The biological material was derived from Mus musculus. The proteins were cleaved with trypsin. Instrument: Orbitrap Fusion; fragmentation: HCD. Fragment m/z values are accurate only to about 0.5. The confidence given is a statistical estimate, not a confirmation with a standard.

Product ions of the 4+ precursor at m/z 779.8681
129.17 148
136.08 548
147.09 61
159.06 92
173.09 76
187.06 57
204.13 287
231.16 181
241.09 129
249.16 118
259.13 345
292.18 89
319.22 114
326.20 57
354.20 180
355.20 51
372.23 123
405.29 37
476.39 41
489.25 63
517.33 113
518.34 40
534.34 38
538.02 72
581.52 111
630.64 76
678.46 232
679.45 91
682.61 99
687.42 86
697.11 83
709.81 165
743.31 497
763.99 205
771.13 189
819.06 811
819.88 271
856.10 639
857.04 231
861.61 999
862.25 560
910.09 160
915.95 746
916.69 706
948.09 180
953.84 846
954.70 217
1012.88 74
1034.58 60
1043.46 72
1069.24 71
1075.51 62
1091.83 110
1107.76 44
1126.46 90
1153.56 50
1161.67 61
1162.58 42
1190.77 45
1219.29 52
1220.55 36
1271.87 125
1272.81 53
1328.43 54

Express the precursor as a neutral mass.
With 1.00728 as the proton mass, (m/z − 1.00728) × 4 = 3115.443 Da.

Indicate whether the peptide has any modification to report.
Modifications to report: none.

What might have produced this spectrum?
EELYQNLTREQADYCVSHMKPYVDGK
Confidence in the match: high, 99%

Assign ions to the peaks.
y1 = 147.09, y2 = 204.13, y3 = 319.22, y6 = 678.46, y9^2 = 538.02, y10 = 1161.67, y12^2 = 682.61, y13^2 = 763.99, y18^3 = 709.81, y19^3 = 743.31, y21^3 = 819.06, y22^3 = 861.61, y23^3 = 915.95, y24^3 = 953.84, b2 = 259.13, b3 = 372.23, b19^3 = 771.13, y1-H2O = 129.17, b2-H2O = 241.09, b3-H2O = 354.20, b4-H2O = 517.33, b17-H2O^2 = 1012.88, a2 = 231.16, y10^2 or y5 = 581.52, Y immonium = 136.08, b3-H2O 13C = 355.20, b4-H2O 13C = 518.34, y6 13C = 679.45, y10 13C = 1162.58

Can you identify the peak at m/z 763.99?
Peak m/z 763.99 -> y13^2: the last 13 residues (YCVSHMKPYVDGK), charge 2+.

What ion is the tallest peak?
Assignment for m/z 861.61: y22^3, i.e. the last 22 residues (QNLTREQADYCVSHMKPYVDGK), charge 3+.